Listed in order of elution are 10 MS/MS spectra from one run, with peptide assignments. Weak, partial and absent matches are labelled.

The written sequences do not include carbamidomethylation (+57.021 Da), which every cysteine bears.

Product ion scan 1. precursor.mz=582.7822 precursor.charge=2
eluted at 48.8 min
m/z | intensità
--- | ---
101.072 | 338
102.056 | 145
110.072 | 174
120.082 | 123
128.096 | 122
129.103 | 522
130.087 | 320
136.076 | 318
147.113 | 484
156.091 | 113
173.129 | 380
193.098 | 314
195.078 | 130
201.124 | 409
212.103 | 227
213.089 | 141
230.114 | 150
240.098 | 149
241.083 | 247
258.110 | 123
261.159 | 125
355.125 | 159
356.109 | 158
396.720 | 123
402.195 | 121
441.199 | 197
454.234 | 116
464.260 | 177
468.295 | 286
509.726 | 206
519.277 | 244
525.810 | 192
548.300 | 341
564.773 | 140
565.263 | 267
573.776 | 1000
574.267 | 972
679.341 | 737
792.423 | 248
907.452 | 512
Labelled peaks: y1 147.113; y4 548.300; y5 679.341; y6 792.423; y6++ 396.720; y7 907.452; y7++ 454.234; b2 258.110; b8++ 509.726; y1-H2O 129.103; y1-NH3 130.087; b2-H2O 240.098; b2-NH3 241.083; b3-H2O 355.125; b3-NH3 356.109; a1 101.072; a2 230.114; parent-H2O++ 573.776; parent-NH3++ 574.267; int MNR 402.195; imm E 102.056
Putative IDs:
#1 QEDIMNRMK (prob. 99%)
Observed mass: 1163.550 Da
Order not fixed by the main ion series: Q1-E2, N6-M8

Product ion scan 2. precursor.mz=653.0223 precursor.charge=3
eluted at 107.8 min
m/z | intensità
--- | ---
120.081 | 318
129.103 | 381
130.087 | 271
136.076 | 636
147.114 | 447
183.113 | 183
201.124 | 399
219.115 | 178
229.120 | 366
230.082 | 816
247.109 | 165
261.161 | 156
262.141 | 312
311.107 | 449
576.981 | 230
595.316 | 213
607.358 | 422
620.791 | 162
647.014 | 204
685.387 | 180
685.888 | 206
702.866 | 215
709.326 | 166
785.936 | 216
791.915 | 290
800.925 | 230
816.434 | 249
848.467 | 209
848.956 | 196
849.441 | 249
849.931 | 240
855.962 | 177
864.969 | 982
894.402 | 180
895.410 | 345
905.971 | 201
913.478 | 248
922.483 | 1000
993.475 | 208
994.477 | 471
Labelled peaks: y1 147.114; y2 262.141; y10++ 607.358; y13++ 785.936; y15++ 864.969; y15+++ 576.981; y16++ 922.483; b2 229.120; b15++ 848.467; b16++ 905.971; y1-H2O 129.103; y1-NH3 130.087; y15-H2O++ 855.962; y16-H2O++ 913.478; a2 201.124; parent-H2O+++ 647.014
Putative IDs:
#1 LDGTEIN[Deamidated]GRNIRLIEDK (prob. 90%)
Observed mass: 1956.045 Da
Order not fixed by the main ion series: G3-T4, E5-N7, G8-E15

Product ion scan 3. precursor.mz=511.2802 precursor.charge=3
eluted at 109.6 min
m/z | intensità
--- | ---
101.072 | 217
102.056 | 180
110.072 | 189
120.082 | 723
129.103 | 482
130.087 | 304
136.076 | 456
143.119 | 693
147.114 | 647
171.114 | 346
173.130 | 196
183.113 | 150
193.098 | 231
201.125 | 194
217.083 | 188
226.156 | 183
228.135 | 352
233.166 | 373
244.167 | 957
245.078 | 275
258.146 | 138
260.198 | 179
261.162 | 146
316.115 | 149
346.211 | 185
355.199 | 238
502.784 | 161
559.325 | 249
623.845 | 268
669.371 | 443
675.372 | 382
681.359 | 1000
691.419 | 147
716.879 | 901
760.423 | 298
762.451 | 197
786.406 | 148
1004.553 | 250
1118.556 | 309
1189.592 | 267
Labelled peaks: y1 147.114; y2 244.167; y8 1004.553; y8++ 502.784; y9++ 559.325; y10++ 623.845; y11++ 681.359; y12++ 716.879; b2 171.114; y1-H2O 129.103; y1-NH3 130.087; y2-H2O 226.156; y3-H2O 355.199; a2 143.119; a3 258.146; int IS-CO 173.130; int IS-H2O 183.113; int IS 201.125; int DE-CO 217.083; int DE 245.078; int ADE 316.115; imm Q 101.072; imm E 102.056; imm F 120.082
Putative IDs:
#1 VADEISFRLQEPK (prob. 99%)
Observed mass: 1530.819 Da
Order not fixed by the main ion series: S6-E11

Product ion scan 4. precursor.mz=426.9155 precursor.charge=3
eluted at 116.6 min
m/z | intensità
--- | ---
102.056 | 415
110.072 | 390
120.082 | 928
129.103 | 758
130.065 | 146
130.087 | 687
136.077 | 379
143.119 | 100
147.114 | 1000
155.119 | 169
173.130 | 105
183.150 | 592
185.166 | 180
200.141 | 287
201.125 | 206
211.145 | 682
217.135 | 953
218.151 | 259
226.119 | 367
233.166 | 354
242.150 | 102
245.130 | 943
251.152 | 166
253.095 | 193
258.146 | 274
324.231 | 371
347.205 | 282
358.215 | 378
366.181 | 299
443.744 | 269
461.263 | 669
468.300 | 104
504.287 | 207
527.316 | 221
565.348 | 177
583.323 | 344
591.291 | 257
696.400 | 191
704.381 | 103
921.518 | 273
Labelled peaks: y1 147.114; y2 218.151; y4 468.300; y8 921.518; y8++ 461.263; b2 245.130; b3 358.215; b5 583.323; y1-H2O 129.103; y1-NH3 130.087; y2-H2O 200.141; y2-NH3 201.125; a2 217.135; int IP-CO 183.150; int IP 211.145; int PQ 226.119; int QI 242.150; int HI 251.152; int DH 253.095; int IDH 366.181; int PQIDH 591.291; imm H 110.072; imm F 120.082
Putative IDs:
#1 PFIPQIDHIAK (prob. 99%)
Observed mass: 1277.725 Da
Order not fixed by the main ion series: P1-F2, P4-Q5, I6-D7, H8-I9

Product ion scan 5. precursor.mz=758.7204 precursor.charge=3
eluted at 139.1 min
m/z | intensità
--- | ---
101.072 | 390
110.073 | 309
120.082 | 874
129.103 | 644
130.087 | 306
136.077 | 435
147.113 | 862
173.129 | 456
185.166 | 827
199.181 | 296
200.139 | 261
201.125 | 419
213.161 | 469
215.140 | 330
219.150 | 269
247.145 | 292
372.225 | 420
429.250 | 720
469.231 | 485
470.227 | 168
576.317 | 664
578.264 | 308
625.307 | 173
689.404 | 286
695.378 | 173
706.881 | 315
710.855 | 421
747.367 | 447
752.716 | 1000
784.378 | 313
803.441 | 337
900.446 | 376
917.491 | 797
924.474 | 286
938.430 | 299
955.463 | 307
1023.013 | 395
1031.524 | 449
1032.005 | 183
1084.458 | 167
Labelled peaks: y1 147.113; y3 372.225; y4 429.250; y5 576.317; y6 689.404; y7 803.441; y8 917.491; y18++ 1023.013; b8 955.463; y1-H2O 129.103; y1-NH3 130.087; y8-NH3 900.446; b5-NH3 625.307; b8-NH3 938.430; b8-H2O++ 469.231; b10-H2O++ 578.264; b14-H2O++ 784.378; a1 101.072; parent-H2O+++ 752.716; imm F 120.082
Putative IDs:
#1 QTQQRPTDMSALNNLFGPQK (prob. 90%)
Observed mass: 2273.139 Da
Order not fixed by the main ion series: Q1-T2, Q3-D8, M9-L12, P18-Q19

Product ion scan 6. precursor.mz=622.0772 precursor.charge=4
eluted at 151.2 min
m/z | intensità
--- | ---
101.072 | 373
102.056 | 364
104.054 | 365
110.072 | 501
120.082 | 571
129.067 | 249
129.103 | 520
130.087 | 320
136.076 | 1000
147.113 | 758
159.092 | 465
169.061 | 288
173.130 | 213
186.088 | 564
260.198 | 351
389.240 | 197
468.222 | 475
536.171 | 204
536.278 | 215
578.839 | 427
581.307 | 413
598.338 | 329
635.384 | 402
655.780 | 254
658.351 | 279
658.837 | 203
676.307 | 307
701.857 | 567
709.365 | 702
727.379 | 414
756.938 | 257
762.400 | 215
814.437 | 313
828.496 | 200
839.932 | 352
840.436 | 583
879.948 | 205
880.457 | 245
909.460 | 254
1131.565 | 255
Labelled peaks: y1 147.113; y2 260.198; y3 389.240; y9++ 578.839; y10++ 635.384; y12++ 756.938; y13++ 814.437; y14++ 879.948; y18+++ 762.400; b6 727.379; y1-H2O 129.103; y1-NH3 130.087; b4-H2O 468.222; b5-H2O 581.307; b6-H2O 709.365; a1 102.056; imm Q 101.072; imm M 104.054; y14++ isotope 880.457
Putative IDs:
#1 EAERLQMDNELLRQQIEELK (prob. 90%)
Observed mass: 2484.280 Da
Order not fixed by the main ion series: E1-A2, E3-Q6, N9-E10, L12-E17

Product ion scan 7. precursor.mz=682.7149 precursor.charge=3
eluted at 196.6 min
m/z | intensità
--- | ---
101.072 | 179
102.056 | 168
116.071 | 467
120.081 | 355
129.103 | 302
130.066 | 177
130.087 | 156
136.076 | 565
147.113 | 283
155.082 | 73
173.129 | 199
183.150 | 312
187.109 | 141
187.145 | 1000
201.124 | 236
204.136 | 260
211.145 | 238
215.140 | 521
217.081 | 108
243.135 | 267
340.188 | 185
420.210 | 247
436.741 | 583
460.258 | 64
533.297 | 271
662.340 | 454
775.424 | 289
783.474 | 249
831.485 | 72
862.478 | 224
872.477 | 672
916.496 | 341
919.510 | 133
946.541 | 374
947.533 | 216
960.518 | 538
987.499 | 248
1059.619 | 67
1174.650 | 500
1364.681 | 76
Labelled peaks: y1 147.113; y2 204.136; y4 420.210; y5 533.297; y6 662.340; y7 775.424; y8 872.477; y8++ 436.741; y9 987.499; y16++ 916.496; b2 215.140; b7 783.474; b8 946.541; b9 1059.619; b10 1174.650; y1-H2O 129.103; y1-NH3 130.087; y2-NH3 187.109; a2 187.145; int LS-CO 173.129; int PL-CO 183.150; int LS 201.124; int PL 211.145; int SE 217.081; int LE 243.135; int PLE 340.188; imm E 102.056; imm Y 136.076
Putative IDs:
#1 TLELRVAYLDPLELSEGK (prob. 99%)
Observed mass: 2045.123 Da
Order not fixed by the main ion series: T1-L2, E3-A7, S15-E16

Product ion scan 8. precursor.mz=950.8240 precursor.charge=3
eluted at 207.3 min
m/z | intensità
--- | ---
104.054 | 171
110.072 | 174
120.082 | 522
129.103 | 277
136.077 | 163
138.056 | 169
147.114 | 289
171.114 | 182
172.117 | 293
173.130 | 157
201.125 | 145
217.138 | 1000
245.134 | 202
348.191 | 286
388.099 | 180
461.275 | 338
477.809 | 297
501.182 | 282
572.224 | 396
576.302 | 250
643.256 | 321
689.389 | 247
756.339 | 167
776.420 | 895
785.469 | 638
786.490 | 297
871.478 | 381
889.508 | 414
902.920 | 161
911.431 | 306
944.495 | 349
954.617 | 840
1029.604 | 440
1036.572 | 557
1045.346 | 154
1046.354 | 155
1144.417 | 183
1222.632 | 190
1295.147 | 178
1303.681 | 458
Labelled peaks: y1 147.114; y4 348.191; y5 461.275; y6 576.302; y7 689.389; y8 776.420; y9 889.508; y10 1036.572; y12 1222.632; y18++ 911.431; y25++ 1303.681; b2 245.134; b9 1029.604; y1-H2O 129.103; y18-NH3++ 902.920; y25-NH3++ 1295.147; a2 217.138; int LG 171.114; int LS-CO 173.130; int LS 201.125; imm M 104.054; imm F 120.082
Putative IDs:
#1 MLPTFVRAIPDGSENGEFLSLDLGGSK (prob. 90%)
Observed mass: 2849.450 Da
Order not fixed by the main ion series: M1-L2, P3-I9, P10-N15, G16-E17, G24-S26

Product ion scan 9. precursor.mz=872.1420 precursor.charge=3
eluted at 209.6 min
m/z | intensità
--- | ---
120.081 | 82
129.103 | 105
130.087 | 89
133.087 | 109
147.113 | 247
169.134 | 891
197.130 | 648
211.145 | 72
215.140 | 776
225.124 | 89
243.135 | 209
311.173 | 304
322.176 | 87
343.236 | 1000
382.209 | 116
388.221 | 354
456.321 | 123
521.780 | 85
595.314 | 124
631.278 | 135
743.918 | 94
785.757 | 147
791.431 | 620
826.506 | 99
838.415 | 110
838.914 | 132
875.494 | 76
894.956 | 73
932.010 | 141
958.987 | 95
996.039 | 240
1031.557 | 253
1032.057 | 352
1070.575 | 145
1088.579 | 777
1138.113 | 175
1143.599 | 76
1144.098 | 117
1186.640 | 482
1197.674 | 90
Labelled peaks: y1 147.113; y3 343.236; y4 456.321; y7 826.506; y9 1070.575; y12++ 743.918; y15++ 932.010; y16++ 996.039; y17++ 1031.557; y18++ 1088.579; y19++ 1138.113; y20++ 1186.640; y20+++ 791.431; b2 243.135; b15++ 894.956; y1-H2O 129.103; y1-NH3 130.087; b2-H2O 225.124; b3-H2O 322.176; a2 215.140; int PV-CO 169.134; int PV 197.130; int LP 211.145; int PVN 311.173; int PVNA 382.209; imm F 120.081; y17++ isotope 1032.057
Putative IDs:
#1 ELPVNAQNYVRFIEDELQIPVK (prob. 99%)
Observed mass: 2613.404 Da
Order not fixed by the main ion series: E1-L2, N8-V10, R11-I13, E14-D15, E16-Q18, P20-V21

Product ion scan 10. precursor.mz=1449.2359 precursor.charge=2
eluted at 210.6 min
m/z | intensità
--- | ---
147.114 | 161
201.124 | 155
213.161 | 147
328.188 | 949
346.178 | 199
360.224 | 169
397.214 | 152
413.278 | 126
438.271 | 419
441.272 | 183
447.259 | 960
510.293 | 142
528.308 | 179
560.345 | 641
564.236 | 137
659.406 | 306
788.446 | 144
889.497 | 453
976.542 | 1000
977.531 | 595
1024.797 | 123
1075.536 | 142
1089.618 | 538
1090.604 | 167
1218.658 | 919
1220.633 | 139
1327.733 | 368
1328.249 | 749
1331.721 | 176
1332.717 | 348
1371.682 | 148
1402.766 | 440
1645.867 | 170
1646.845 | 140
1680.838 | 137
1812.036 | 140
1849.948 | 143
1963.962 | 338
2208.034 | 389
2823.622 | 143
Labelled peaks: y1 147.114; y3 360.224; y4 447.259; y5 560.345; y6 659.406; y7 788.446; y8 889.497; y9 976.542; y10 1089.618; y11 1218.658; y12 1331.721; y13 1402.766; y15 1645.867; y17 1849.948; y18 1963.962; y20++ 1075.536; b2 213.161; b3 328.188; b4 441.272; b5 528.308; b5-H2O 510.293; a4 413.278; int IS 201.124
Putative IDs:
#1 LVDISYGGENGFN[Deamidated]QAIELSTEVLSNVK (prob. 60%)
#2 LVDISYGGENGFNQ[Deamidated]AIELSTEVLSNVK (prob. 40%)
Observed mass: 2896.457 Da

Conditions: The specimen is from Homo sapiens. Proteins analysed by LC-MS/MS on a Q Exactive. Recorded for this sample: method: Q Exactive, LC-MS/MS. Peptides were produced with trypsin as the protease. Fragmented by HCD.